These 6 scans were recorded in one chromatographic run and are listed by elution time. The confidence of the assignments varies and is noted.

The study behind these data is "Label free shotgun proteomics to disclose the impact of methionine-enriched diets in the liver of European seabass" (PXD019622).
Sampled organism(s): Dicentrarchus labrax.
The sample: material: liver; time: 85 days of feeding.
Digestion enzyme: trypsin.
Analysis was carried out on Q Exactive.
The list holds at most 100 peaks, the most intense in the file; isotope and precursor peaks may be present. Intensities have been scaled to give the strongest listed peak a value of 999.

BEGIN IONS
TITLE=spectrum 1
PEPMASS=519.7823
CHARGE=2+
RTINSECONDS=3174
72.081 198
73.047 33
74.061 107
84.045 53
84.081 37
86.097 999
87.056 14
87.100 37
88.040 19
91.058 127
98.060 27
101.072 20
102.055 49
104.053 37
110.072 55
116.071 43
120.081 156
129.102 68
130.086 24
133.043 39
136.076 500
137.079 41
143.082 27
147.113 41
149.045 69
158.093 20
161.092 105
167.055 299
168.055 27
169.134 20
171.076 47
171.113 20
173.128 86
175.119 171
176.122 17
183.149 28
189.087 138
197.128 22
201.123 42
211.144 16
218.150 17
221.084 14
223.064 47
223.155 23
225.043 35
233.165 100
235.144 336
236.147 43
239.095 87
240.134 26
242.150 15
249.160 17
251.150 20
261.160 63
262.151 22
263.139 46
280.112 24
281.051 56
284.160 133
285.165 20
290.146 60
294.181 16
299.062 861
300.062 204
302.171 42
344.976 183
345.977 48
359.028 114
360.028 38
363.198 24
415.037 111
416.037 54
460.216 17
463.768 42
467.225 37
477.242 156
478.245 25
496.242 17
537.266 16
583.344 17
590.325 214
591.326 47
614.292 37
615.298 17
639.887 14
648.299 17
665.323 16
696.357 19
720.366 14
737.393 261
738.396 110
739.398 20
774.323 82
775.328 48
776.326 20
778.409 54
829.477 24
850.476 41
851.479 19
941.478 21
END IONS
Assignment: TSIFINTSR
Match confidence: firm, 99%
Modified residues: none
Species: Dicentrarchus labrax
Observed mass: 1037.550 Da
Stretches of unproven order: T1-S2
Ion assignments:
y1+: 175.119
y2+: 262.151
y3+: 363.198
y4+: 477.242
y5+: 590.325
y6+: 737.393
y7+: 850.476
b2+: 189.087
b3+: 302.171
y1-NH3+: 158.093
y4-NH3+: 460.216
y6-NH3+: 720.366
b2-H2O+: 171.076
b3-H2O+: 284.160
a1+: 74.061
a2+: 161.092
Imm-L/I: 86.097
Imm-N: 87.056
Imm-F: 120.081
Imm-L/I iso1: 87.100
y1+ iso1: 176.122
b3-H2O+ iso1: 285.165
y4+ iso1: 478.245
y5+ iso1: 591.326
y6+ iso1: 738.396
y6+ iso2: 739.398
y7+ iso1: 851.479

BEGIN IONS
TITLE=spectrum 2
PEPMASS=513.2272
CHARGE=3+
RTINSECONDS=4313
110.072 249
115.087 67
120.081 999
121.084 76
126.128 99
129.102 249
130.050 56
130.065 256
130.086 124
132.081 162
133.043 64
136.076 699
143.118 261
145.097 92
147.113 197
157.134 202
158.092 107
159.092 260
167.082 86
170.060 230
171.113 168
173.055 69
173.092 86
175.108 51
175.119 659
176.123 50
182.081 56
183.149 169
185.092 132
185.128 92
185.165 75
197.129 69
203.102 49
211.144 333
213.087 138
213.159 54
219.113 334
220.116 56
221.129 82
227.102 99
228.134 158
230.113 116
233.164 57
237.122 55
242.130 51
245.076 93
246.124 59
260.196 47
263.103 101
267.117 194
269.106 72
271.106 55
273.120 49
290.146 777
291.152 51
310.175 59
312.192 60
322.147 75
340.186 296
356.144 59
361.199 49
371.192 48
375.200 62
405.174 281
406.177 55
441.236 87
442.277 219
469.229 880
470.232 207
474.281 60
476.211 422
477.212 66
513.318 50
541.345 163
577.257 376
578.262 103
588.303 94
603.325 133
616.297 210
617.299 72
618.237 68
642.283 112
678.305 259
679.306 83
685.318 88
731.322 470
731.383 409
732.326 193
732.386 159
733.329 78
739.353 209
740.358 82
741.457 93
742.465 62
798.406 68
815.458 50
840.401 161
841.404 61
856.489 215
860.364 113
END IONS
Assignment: LN[Deamidated]EPFEETTADDR
Match confidence: good, 90%
Modified residues: deamidation on N2
Species: Dicentrarchus labrax
Observed mass: 1536.660 Da
Stretches of unproven order: L1-E6
Ion assignments:
y1+: 175.119
y2+: 290.146
y3+: 405.174
y4+: 476.211
y5+: 577.257
y6+: 678.305
b6+: 731.322
b7+: 860.364
y1-NH3+: 158.092
y2-NH3+: 273.120
Imm-F: 120.081
Imm-F iso1: 121.084
y1+ iso1: 176.123
y2+ iso1: 291.152
y3+ iso1: 406.177
y4+ iso1: 477.212
y5+ iso1: 578.262
y6+ iso1: 679.306
b6+ iso1: 732.326
b6+ iso2: 733.329

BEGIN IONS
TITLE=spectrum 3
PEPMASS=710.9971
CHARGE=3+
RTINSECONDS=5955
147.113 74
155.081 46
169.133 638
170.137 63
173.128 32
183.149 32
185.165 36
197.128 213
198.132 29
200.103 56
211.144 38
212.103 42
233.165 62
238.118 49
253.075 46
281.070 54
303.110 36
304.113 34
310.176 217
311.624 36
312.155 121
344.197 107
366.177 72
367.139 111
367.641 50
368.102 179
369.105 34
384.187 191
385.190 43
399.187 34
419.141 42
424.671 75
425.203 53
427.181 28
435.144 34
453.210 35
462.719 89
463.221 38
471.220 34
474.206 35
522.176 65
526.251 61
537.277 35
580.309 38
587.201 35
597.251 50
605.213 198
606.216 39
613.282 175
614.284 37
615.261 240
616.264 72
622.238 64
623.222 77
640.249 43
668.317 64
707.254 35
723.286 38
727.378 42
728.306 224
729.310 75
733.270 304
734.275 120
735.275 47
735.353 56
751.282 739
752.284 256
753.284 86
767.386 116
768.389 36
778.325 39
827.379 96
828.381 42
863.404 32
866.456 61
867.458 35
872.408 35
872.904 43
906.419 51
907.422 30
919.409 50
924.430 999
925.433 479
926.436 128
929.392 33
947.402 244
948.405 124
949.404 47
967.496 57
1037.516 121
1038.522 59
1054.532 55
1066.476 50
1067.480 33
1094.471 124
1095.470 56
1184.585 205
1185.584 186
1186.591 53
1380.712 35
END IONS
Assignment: C[Pyro-carbamidomethyl]HSPGTQPVFLPVDSTDYK
Match confidence: fair, 75%
Also possible: anything else (speculative, 25%)
Observed mass: 2129.969 Da
Ion assignments:
y1+: 147.113
y2+: 310.176
y3+: 425.203
y4+: 526.251
y5+: 613.282
y6+: 728.306
y7+: 827.379
y8+: 924.430
y8++: 462.719
y9+: 1037.516
y10+: 1184.585
y12+: 1380.712
b2+: 281.070
b3+: 368.102
b5+: 522.176
b6+: 623.222
b7+: 751.282
b8++: 424.671
b9+: 947.402
b9++: 474.206
b10+: 1094.471
y8-H2O+: 906.419
b6-H2O+: 605.213
b6-H2O++: 303.110
b7-H2O+: 733.270
b7-H2O++: 367.139
b9-H2O+: 929.392
a2+: 253.075
a7+: 723.286
a9+: 919.409
a10+: 1066.476
internal PG: 155.081
internal PV-CO: 169.133
internal LP-CO: 183.149
internal PV: 197.128
internal LP: 211.144
internal DST: 304.113
internal PVD: 312.155
internal PVF: 344.197
internal PGTQ: 384.187
internal PVDS: 399.187
internal DSTD: 419.141
internal PGTQPV: 580.309
internal PVDSTD: 615.261
internal PV-CO iso1: 170.137
internal PV iso1: 198.132
b7-H2O++ iso1: 367.641
b3+ iso1: 369.105
internal PGTQ iso1: 385.190
y8++ iso1: 463.221
b6-H2O+ iso1: 606.216
y5+ iso1: 614.284
internal PVDSTD iso1: 616.264
y6+ iso1: 729.310
b7-H2O+ iso1: 734.275
b7-H2O+ iso2: 735.275
b7+ iso1: 752.284
b7+ iso2: 753.284
y7+ iso1: 828.381
y8-H2O+ iso1: 907.422
y8+ iso1: 925.433
y8+ iso2: 926.436
b9+ iso1: 948.405
b9+ iso2: 949.404
y9+ iso1: 1038.522
a10+ iso1: 1067.480
b10+ iso1: 1095.470
y10+ iso1: 1185.584
y10+ iso2: 1186.591

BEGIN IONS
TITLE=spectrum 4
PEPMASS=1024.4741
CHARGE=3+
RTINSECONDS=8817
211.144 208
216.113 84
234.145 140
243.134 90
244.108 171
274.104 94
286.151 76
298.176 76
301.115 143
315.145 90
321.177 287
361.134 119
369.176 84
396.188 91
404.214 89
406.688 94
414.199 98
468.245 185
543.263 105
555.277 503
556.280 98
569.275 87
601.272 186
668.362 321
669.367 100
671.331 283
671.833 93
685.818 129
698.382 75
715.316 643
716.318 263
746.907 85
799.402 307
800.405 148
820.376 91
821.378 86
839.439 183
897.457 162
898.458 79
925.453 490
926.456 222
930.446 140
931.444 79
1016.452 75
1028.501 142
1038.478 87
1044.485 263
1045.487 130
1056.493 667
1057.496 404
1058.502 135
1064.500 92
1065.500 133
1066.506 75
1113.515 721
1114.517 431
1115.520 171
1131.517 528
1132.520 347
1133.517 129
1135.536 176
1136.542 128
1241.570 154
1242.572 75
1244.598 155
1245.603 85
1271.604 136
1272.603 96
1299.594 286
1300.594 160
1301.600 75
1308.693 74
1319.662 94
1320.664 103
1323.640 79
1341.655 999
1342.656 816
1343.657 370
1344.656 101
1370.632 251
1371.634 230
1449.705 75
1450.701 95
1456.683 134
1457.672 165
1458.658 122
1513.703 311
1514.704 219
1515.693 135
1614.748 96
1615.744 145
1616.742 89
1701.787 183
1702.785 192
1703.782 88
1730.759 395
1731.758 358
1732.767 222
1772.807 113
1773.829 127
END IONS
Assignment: SSSGLLEWESIN[Deamidated]DAMEALALMNHYQMK at M+2
Match confidence: fair, 80%
Also possible: SSSGLLEWESINDAMEALALMNHYQMK at M+3 (speculative, 10%)
Observed mass: 3070.400 Da (M+2 peak)
Ion assignments (best match):
y4+: 569.275
y6+: 820.376
y8+: 1064.500
y9+: 1135.536
y11+: 1319.662
b4-H2O+: 301.115
b5-H2O+: 414.199
y6+ iso1: 821.378
y8+ iso1: 1065.500
y8+ iso2: 1066.506
y9+ iso1: 1136.542
y11+ iso1: 1320.664

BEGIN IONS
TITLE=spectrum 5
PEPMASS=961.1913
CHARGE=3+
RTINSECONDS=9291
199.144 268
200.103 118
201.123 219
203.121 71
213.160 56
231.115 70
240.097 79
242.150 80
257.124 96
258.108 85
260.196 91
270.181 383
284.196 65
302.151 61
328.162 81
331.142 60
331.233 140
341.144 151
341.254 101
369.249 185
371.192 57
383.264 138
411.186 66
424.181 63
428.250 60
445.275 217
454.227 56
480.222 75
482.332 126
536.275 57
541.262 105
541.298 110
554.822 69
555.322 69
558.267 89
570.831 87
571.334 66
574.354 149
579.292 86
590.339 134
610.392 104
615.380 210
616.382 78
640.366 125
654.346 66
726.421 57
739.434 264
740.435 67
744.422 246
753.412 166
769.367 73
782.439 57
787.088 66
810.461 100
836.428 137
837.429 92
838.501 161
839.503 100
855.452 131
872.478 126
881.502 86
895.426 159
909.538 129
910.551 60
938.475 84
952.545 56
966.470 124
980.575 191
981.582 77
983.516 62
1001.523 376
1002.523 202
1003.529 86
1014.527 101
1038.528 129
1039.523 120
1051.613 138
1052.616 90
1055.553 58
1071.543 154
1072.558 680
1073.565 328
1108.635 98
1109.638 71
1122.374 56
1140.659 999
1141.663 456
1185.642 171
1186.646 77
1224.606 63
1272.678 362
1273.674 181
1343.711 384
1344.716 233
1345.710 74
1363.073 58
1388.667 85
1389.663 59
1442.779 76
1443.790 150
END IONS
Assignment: VVAVLQEVAAAGAQMVASLAEQEGLNALK at M+1
Match confidence: firm, 99%
Modified residues: none
Species: Dicentrarchus labrax
Observed mass: 2880.552 Da (M+1 peak)
Stretches of unproven order: A13-M15, G24-L25, L28-K29
Ion assignments:
y2+: 260.196
y3+: 331.233
y4+: 445.275
y6+: 615.380
y7+: 744.422
y8+: 872.478
y9+: 1001.523
y10+: 1072.558
y11+: 1185.642
y12+: 1272.678
y13+: 1343.711
y14+: 1442.779
b2+: 199.144
b3+: 270.181
b4+: 369.249
b5+: 482.332
b6+: 610.392
b7+: 739.434
b8+: 838.501
b9+: 909.538
b10+: 980.575
b11+: 1051.613
b12+: 1108.635
y4-NH3+: 428.250
y8-NH3+: 855.452
y9-H2O+: 983.516
a4+: 341.254
internal AQ: 200.103
internal SL: 201.123
internal MV-CO: 203.121
internal VL: 213.160
internal MV: 231.115
internal QE-H2O: 240.097
internal LQ: 242.150
internal GAQ: 257.124
internal QE: 258.108
internal AVL: 284.196
internal MVA: 302.151
internal AGAQ: 328.162
internal AQM: 331.142
internal LQE: 371.192
internal VAVL: 383.264
y6+ iso1: 616.382
b7+ iso1: 740.435
b8+ iso1: 839.503
b10+ iso1: 981.582
y9+ iso1: 1002.523
y9+ iso2: 1003.529
b11+ iso1: 1052.616
y10+ iso1: 1073.565
b12+ iso1: 1109.638
y11+ iso1: 1186.646
y12+ iso1: 1273.674
y13+ iso1: 1344.716
y13+ iso2: 1345.710
y14+ iso1: 1443.790

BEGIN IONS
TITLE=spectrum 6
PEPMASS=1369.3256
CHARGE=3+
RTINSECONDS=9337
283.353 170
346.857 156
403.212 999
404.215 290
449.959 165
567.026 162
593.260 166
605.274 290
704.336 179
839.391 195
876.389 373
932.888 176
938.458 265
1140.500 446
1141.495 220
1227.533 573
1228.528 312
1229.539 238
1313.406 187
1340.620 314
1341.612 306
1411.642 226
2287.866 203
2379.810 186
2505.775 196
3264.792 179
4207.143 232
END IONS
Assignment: VFDSLNYVPNM[Oxidation]LLGMEAAGAAGGVVEAAISYTGDVSDPMR at M+2
Match confidence: tentative, 50%
Also possible: VFDSLNYVPNMLLGM[Oxidation]EAAGAAGGVVEAAISYTGDVSDPMR at M+2 (tentative, 40%)
Species: Dicentrarchus labrax
Observed mass: 4104.955 Da (M+2 peak)
Ion assignments (best match):
y3+: 403.212
y5+: 605.274
y6+: 704.336
y8+: 876.389
y10+: 1140.500
y11+: 1227.533
y12+: 1340.620
y13+: 1411.642
b7+: 839.391
b8+: 938.458
y3+ iso1: 404.215
y10+ iso1: 1141.495
y11+ iso1: 1228.528
y11+ iso2: 1229.539
y12+ iso1: 1341.612